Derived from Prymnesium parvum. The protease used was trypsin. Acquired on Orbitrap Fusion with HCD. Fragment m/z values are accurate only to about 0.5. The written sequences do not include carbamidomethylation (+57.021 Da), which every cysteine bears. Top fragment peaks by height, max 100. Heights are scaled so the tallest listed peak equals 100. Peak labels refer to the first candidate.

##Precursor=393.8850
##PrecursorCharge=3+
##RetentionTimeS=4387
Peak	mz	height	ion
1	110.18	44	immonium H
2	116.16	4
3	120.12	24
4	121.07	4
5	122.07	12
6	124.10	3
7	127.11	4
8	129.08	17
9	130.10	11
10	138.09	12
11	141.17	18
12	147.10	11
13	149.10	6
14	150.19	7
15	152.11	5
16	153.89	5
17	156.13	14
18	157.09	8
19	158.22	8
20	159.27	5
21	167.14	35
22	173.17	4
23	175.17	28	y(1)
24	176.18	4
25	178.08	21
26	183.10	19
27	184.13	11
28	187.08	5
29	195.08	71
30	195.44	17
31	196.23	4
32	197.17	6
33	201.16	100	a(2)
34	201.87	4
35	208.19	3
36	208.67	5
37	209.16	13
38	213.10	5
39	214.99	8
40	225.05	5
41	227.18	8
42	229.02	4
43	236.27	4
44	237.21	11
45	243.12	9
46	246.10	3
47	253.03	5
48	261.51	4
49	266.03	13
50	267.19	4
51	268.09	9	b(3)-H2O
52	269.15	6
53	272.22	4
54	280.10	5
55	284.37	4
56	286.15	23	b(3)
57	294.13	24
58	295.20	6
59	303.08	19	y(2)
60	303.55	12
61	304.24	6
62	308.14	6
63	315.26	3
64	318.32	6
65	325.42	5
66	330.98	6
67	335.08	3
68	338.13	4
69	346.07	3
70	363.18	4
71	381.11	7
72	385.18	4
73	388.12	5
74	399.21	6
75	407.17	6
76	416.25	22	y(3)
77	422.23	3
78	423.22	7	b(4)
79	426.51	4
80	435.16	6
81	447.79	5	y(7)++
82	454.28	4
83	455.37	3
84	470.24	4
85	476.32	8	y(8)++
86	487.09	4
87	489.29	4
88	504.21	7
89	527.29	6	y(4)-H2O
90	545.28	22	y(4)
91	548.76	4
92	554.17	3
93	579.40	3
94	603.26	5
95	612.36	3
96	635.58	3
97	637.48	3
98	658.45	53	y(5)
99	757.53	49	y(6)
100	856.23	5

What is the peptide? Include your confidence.
DLGHVLELQR
Match confidence: very strong, 99%

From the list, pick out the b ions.
b3 and b4.